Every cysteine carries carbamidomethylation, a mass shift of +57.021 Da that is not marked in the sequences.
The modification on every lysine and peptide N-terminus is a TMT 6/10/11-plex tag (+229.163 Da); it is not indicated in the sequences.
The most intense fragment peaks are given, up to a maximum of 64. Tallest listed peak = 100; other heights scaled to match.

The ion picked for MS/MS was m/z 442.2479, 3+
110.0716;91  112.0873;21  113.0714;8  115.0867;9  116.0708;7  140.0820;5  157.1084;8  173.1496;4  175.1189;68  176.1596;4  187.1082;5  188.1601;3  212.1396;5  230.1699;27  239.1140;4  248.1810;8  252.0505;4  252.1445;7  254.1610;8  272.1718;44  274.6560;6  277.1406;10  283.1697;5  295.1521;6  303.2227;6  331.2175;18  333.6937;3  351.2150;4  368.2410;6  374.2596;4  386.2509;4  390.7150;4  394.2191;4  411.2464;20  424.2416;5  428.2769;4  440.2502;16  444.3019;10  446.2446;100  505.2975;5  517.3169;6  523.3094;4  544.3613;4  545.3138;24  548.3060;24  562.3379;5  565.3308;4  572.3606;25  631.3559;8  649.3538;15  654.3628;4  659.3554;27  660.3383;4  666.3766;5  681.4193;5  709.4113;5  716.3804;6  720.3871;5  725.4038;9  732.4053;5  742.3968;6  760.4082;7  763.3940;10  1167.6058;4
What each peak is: y1 175.1189 | y2 272.1718 | y3 428.2769 | y4 565.3308 | y4^2+ 283.1697 | y5 666.3766 | y5^2+ 333.6937 | y6^2+ 390.7150 | y7^2+ 440.2502 | b1 331.2175 | b2 446.2446 | b3 545.3138 | b4 659.3554 | b5 760.4082 | y1-H2O 157.1084 | y2-H2O 254.1610 | y3-NH3 411.2464 | y4-NH3 548.3060 | y4-NH3^2+ 274.6560 | y5-NH3 649.3538 | y6-NH3 763.3940 | b5-H2O 742.3968 | a1 303.2227 | a3 517.3169 | a5 732.4053 | int(TH) 239.1140 | H immonium 110.0716 | R-NH3 immonium 112.0873 | cleaved tag 230.1699
Best candidate: TDVNTHRPR
Assignment confidence: 0.99
Alternative assignments: none
Modifications: only the fixed ones
Precursor mass error: +0.6 ppm
Share of listed intensity explained: 73%
Observed mass: 1323.722 Da

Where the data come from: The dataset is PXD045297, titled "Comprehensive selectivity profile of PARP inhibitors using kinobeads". The sample is from Homo sapiens. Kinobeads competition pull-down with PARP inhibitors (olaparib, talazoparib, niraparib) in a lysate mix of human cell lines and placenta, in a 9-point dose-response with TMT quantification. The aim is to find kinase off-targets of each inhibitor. Lysate mix (HEK293, K-562, placenta, HepG2) incubated with kinobeads and inhibitor dose series (30 uM start, 5-fold dilution); TMT labelled, no offline fractionation, Orbitrap LC-MS/MS. The sample: material: lysate mix of HEK293, K-562, HepG2 cells and placenta; method: kinobeads pull-down, TMT labelled. The proteins had been digested by trypsin.